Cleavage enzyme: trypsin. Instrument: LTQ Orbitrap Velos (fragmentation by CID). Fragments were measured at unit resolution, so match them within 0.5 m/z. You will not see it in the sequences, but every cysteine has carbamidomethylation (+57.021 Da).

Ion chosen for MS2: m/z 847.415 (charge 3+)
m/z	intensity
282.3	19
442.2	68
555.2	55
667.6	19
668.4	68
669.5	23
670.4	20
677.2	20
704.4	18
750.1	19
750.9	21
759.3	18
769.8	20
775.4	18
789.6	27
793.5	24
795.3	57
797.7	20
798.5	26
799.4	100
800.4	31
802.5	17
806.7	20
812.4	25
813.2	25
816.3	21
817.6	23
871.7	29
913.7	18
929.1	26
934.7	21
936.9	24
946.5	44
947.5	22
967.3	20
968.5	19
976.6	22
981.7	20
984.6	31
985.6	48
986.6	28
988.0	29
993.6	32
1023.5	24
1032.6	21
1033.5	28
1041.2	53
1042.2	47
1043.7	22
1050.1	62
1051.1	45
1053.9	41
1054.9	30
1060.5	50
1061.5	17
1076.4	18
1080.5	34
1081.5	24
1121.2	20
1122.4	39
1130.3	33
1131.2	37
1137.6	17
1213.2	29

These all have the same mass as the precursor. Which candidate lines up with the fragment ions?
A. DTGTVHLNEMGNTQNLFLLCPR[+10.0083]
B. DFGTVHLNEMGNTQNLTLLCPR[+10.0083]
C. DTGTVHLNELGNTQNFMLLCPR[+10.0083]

Answer: C
Matched b and y ions by option: 14 for A, 12 for B and 19 for C.

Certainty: almost certain, 99%
Assignments:
  282.3 y2
  442.2 y3
  555.2 y4
  668.4 y5
  669.5 y5 iso1
  799.4 y6
  800.4 y6 iso1
  871.7 b16++
  936.9 b17++
  946.5 y7
  947.5 y7 iso1
  967.3 b9
  984.6 b18-H2O++
  993.6 b18++
  1041.2 b19-H2O++
  1050.1 b19++
  1060.5 y8
  1061.5 y8 iso1
  1080.5 b10
  1081.5 b10 iso1
  1121.2 b20-H2O++
  1130.3 b20++
  1137.6 b11
  1213.2 y21++